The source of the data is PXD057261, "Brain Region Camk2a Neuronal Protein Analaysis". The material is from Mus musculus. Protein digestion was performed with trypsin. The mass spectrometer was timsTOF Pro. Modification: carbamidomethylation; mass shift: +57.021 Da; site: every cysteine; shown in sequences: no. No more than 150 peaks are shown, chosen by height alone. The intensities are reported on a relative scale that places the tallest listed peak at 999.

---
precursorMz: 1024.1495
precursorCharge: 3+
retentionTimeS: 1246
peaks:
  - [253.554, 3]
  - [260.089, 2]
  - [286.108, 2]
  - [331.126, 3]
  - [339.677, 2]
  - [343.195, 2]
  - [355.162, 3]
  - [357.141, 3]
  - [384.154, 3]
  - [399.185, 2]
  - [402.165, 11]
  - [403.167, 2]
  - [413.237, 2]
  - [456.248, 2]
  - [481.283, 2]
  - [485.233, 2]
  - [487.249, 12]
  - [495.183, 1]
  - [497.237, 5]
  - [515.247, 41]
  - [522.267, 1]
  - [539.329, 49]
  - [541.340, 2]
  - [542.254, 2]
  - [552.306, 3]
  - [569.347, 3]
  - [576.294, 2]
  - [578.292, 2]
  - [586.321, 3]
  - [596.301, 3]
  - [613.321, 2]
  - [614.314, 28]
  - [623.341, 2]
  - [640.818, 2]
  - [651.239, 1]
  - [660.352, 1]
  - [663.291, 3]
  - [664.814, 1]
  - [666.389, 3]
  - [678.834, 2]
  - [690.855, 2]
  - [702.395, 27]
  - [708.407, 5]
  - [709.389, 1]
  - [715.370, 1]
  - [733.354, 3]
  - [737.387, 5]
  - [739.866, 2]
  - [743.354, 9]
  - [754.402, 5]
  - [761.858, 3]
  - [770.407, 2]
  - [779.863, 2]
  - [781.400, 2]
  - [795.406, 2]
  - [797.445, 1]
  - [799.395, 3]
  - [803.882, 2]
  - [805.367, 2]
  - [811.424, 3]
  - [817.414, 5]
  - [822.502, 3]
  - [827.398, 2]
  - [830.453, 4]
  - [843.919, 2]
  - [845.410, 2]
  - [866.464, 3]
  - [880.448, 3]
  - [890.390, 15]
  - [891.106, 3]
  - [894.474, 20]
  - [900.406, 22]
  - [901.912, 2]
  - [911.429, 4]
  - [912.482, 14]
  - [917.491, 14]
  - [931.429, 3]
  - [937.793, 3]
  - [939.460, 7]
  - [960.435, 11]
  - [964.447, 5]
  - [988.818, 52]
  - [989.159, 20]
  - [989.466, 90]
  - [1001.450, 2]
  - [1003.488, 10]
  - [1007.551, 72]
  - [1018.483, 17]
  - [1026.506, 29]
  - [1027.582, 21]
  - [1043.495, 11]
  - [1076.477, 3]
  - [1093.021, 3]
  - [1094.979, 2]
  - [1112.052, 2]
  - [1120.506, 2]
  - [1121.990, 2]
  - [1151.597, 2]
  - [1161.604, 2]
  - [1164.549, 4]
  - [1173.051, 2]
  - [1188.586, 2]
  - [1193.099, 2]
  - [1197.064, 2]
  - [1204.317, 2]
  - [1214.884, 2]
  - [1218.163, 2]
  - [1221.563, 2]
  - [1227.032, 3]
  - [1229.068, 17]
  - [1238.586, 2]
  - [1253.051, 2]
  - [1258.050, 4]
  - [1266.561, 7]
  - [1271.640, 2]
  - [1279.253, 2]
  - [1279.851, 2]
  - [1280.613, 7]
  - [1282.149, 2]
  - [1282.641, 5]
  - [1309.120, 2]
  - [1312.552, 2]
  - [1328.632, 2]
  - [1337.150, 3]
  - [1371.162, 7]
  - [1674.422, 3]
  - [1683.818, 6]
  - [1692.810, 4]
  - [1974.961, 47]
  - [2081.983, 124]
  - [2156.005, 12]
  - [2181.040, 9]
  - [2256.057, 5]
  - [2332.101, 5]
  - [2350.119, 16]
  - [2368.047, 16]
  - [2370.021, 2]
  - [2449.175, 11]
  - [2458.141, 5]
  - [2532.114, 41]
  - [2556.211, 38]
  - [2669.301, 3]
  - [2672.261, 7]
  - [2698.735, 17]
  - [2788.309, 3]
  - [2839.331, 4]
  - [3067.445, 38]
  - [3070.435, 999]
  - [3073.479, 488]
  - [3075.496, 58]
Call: SGDAAIVEM(+15.99)VPGKPM(+31.99)CVESFSQYPPLGR
Probability correct: 40%
Measured neutral mass: 3069.427 Da
Peaks accounted for: 260.089 = b3; 331.126 = b4; 384.154 = b5-H2O; 402.165 = b5; 403.167 = b5 iso1; 413.237 = int AIVE; 487.249 = a6; 497.237 = b6-H2O; 515.247 = b6; 539.329 = y5; 576.294 = y10^2+; 586.321 = a7; 596.301 = b7-H2O; 614.314 = b7; 640.818 = y11^2+; 702.395 = y6; 743.354 = b8; 761.858 = y13-NH3^2+; 830.453 = y7; 890.390 = b9; 900.406 = y15^2+; 917.491 = y8; 937.793 = y25^3+; 960.435 = b18^2+; 964.447 = y16^2+; 989.466 = b10; 1018.483 = p-NH3^3+; 1151.597 = y10; 1164.549 = y20^2+; 1197.064 = y21-CH4SO^2+; 1229.068 = y21^2+; 1258.050 = b23-NH3^2+; 1266.561 = b23^2+; 1271.640 = b13; 1280.613 = y11; 2081.983 = y18; 2181.040 = y19; 2532.114 = b23; 2556.211 = y22; 2669.301 = y23; 2839.331 = b26; 3070.435 = p